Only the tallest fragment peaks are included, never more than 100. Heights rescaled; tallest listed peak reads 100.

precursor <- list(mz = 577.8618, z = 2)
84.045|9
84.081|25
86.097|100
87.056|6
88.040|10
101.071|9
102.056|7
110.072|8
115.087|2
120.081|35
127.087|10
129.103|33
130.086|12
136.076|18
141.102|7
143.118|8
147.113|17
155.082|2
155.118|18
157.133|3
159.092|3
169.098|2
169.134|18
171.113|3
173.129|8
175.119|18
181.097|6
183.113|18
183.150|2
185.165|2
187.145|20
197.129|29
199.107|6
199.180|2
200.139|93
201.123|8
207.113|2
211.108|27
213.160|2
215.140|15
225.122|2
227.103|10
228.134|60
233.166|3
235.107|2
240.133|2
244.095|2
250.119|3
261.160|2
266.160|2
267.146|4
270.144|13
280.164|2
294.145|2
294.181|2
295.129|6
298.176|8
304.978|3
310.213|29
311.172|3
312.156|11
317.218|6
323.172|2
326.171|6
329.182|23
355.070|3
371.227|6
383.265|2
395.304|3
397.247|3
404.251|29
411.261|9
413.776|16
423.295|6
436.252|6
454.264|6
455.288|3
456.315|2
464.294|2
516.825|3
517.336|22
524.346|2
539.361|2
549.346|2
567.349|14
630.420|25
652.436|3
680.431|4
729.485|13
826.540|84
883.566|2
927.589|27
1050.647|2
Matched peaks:
147.113	y1 +K
317.218	y3 +GI
404.251	y4 +S
517.336	y5 +I
630.420	y6 +L
729.485	y7 +V
826.540	y8 +P
413.776	y8^2+
927.589	y9 +T
464.294	y9^2+
228.134	b2 +NL
329.182	b3 +T
129.103	y1-18
130.086	y1-17
455.288	y9-18^2+
211.108	b2-17
311.172	b3-18
312.156	b3-17
87.056	a1
200.139	a2
143.118	int(GI-28)
169.134	int(PV-28)
171.113	int(GI)
173.129	int(IS-28)
181.097	int(TP-18)
183.113	int(IS-18)
185.165	int(VL-28)
187.145	int(LT-28)
197.129	int(PV)
199.107	int(TP)
201.123	int(IS)
213.160	int(VL)
215.140	int(LT)
280.164	int(TPV-18)
298.176	int(TPV)
310.213	int(PVL)
371.227	int(LISG)
411.261	int(LTPV)
423.295	int(PVLI)
567.349	int(PVLISG)
84.081	immonium K-17
86.097	immonium L/I
Likeliest peptide: NLTPVLISGIK (confidence 99%)
Modifications: none
Molecular formula: C53H95N13O15
Calculated mass: 1153.7071 Da
Precursor mass error: +1.7 ppm
Matched intensity: 75%
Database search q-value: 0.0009
From protein: Vinculin (DPMN_012852, A0A9D4N7T8)
Taxon: Dreissena polymorpha
Residues whose order the peaks leave open: N1-L2, G9-I10

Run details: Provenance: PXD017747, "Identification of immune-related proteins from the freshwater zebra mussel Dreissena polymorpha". Sampled organism(s): Dreissena polymorpha. Peptides were generated by digestion with trypsin. Data acquired on Q Exactive HF.